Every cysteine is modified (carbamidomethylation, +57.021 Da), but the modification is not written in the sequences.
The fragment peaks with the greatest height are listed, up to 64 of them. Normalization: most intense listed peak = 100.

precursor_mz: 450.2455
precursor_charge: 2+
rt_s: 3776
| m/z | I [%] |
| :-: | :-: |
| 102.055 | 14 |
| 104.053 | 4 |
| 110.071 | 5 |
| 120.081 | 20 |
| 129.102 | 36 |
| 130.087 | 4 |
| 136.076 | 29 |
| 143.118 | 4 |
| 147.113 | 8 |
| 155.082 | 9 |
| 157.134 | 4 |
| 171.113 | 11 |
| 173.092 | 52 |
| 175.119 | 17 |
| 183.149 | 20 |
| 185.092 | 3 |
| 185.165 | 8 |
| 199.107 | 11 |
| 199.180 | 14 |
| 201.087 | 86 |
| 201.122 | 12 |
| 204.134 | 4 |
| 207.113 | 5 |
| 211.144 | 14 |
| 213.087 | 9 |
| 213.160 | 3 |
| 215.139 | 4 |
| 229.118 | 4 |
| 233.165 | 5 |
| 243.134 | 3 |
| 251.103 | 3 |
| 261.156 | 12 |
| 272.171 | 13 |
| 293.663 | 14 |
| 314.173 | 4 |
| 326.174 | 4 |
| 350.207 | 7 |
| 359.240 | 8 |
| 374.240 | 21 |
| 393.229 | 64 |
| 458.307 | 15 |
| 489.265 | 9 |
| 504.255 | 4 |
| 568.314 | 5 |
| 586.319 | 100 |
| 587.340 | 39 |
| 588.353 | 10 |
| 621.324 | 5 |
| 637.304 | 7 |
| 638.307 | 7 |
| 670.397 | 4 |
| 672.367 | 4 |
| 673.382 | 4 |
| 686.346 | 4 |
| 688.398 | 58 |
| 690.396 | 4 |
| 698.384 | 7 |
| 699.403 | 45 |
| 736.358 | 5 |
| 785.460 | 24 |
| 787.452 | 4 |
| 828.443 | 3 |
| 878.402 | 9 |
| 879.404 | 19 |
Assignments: y1+ at 147.113, y2+ at 204.134, y3+ at 261.156, y4+ at 374.240, y5+ at 489.265, y6+ at 586.319, y6++ at 293.663, y7+ at 699.403, y7++ at 350.207, y8+ at 828.443, b2+ at 201.087, b3+ at 314.173, y1-H2O+ at 129.102, y1-NH3+ at 130.087, y6-H2O+ at 568.314, b6-H2O+ at 621.324, a2+ at 173.092, E immonium at 102.055
Proposed peptide: AELPDLGGK
Est. probability: 0.99
Other candidates: -
Modified residues: none
Formula: C39H66N10O14
Calculated monoisotopic mass: 898.4760 Da
Share of listed intensity explained: 44%
Measured neutral mass: 898.476 Da
Peptide ends: one end was not made by the enzyme
Residues the ladder does not order: none

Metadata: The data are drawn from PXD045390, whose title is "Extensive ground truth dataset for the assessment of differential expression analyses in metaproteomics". The digestion used trypsin. Spectra were acquired by HCD fragmentation; the instrument was Orbitrap Exploris 480.